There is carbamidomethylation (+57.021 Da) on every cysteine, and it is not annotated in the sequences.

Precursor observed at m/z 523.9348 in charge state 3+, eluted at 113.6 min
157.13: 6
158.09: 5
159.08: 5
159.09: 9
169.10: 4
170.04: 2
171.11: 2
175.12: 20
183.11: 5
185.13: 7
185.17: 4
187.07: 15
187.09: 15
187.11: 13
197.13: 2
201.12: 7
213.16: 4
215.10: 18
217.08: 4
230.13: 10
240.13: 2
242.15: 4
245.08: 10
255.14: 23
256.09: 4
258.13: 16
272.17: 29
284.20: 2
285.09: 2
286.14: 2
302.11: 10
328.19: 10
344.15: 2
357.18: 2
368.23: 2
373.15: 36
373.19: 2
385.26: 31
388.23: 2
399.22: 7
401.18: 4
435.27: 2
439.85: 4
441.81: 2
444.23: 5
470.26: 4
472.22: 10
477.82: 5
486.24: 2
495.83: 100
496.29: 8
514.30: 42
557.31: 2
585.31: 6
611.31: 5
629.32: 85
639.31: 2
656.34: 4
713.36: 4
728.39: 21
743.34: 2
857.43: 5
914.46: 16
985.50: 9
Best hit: AWDVLAGEVDELPR 0.99
Precursor mass error: -0.6 ppm
Matched intensity: 73%
Bond coverage: 11 of 13
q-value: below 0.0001
Observed mass: 1568.783 Da
Fragment annotation:
mz,ion
175.12,y1
272.17,y2
385.26,y3
514.30,y4
629.32,y5
728.39,y6
857.43,y7
914.46,y8
985.50,y9
373.15,b3
472.22,b4
585.31,b5
656.34,b6
713.36,b7
158.09,y1-NH3
255.14,y2-NH3
368.23,y3-NH3
496.29,y4-H2O
611.31,y5-H2O
230.13,a2
444.23,a4
557.31,a5
157.13,int(LA-CO)
159.08,int(GE-CO)
185.13,int(LA)
185.17,int(VL-CO)
187.07,int(GE)
187.11,int(DV-CO)
213.16,int(VL)
215.10,int(DV)
217.08,int(DE-CO)
242.15,int(LAG)
245.08,int(DE)
284.20,int(VLA)
286.14,int(GEV)
302.11,int(WD)
328.19,int(DVL)
344.15,int(EVD)
357.18,int(AGEV)
399.22,int(DVLA)
401.18,int(WDV)
159.09,imm W

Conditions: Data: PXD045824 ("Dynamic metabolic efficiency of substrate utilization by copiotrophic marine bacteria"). Species in the dataset: Alteromonas macleodii and Ruegeria pomeroyi DSS-3. Recorded for this sample: strain: DSS-3; material: cells; medium: acetate. Protein cleavage by trypsin. What were the spectra measured on? Orbitrap Fusion.